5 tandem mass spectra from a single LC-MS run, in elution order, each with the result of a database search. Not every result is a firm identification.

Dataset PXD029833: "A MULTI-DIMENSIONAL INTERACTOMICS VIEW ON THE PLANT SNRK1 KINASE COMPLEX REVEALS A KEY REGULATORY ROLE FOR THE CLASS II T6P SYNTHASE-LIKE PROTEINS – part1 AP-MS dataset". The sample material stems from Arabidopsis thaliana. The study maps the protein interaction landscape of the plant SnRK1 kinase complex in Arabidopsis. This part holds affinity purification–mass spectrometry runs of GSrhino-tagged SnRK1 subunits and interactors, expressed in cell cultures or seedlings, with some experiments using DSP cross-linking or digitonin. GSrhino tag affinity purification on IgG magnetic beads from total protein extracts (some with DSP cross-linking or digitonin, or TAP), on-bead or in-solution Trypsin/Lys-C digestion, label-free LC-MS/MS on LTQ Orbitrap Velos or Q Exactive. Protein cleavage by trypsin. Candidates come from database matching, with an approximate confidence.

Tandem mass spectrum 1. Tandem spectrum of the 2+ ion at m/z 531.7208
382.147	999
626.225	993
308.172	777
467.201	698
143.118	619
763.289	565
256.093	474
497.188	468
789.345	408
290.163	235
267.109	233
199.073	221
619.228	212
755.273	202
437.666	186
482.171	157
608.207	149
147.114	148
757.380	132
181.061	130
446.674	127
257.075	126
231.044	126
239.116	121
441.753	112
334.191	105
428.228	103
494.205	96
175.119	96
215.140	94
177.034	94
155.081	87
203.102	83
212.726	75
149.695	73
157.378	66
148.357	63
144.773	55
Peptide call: none found

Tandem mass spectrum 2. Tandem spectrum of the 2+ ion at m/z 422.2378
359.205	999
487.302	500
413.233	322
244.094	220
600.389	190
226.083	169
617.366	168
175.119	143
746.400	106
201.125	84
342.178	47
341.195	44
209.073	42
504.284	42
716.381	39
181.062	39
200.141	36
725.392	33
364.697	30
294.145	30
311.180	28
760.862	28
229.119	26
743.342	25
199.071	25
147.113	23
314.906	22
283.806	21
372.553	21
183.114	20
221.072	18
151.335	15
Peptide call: ENIKPSR
Match confidence: more likely than not
Peak annotations: {"175.119": "y1", "359.205": "y3", "487.302": "y4", "600.389": "y5", "244.094": "b2", "341.195": "y3-H2O", "342.178": "y3-NH3", "226.083": "b2-H2O", "413.233": "p-H2O^2"}

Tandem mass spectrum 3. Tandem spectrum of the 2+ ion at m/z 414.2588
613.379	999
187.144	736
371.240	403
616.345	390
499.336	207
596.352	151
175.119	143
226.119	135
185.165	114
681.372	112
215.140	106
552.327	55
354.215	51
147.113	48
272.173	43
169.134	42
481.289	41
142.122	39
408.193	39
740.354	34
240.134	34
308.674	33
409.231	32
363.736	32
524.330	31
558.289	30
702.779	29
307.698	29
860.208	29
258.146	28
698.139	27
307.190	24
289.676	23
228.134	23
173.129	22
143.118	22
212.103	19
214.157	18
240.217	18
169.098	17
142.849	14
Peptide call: no reliable match

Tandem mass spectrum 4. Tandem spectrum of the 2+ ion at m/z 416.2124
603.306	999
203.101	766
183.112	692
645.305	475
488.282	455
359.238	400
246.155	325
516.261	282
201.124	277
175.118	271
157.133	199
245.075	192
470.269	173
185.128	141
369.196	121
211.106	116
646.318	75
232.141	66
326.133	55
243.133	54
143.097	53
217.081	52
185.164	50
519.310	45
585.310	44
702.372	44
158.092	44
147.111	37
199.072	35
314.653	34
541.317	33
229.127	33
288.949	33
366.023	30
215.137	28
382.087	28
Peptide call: EVDELAR
Match confidence: almost certain
Peak annotations: {"175.118": "y1", "246.155": "y2", "359.238": "y3", "488.282": "y4", "603.306": "y5", "702.372": "y6", "158.092": "y1-NH3", "229.127": "y2-NH3", "470.269": "y4-H2O", "211.106": "b2-H2O", "326.133": "b3-H2O", "201.124": "a2", "157.133": "internal-LA-CO", "185.128": "internal-LA", "215.137": "internal-EL-CO", "217.081": "internal-DE-CO", "243.133": "internal-EL", "245.075": "internal-DE"}

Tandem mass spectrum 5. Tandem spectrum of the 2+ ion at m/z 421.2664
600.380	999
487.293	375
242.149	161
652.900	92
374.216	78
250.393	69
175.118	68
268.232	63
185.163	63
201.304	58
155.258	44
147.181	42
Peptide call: LQLLAQR
Match confidence: more likely than not
Peak annotations: {"175.118": "y1", "374.216": "y3", "487.293": "y4", "600.380": "y5", "242.149": "b2"}